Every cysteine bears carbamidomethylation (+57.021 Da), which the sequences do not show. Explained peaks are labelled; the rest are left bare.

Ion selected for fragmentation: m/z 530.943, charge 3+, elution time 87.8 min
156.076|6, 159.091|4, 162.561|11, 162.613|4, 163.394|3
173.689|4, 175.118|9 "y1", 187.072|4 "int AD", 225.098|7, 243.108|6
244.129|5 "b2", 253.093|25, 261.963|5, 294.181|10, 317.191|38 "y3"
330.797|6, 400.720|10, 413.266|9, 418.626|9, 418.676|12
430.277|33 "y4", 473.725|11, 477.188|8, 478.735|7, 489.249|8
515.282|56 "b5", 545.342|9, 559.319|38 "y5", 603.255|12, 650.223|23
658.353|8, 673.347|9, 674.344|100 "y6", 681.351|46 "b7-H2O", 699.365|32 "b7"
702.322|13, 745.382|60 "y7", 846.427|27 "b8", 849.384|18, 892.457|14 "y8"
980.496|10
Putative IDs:
1) KDTGLPSFADELAAR (confidence 99%)
Calculated monoisotopic mass: 1589.8049 Da | Matched intensity: 63% | Bonds covered: 9 of 14 | Order not shown by the fragments: K1-D2, T3-L5, P6-S7

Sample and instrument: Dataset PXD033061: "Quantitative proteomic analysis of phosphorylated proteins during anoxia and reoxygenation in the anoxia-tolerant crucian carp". The specimen is from Carassius carassius. Experimental condition: material: brain; extract: phosphopeptides (TiO2 enrichment). For digestion, trypsin was used. The mass spectrometer was Q Exactive.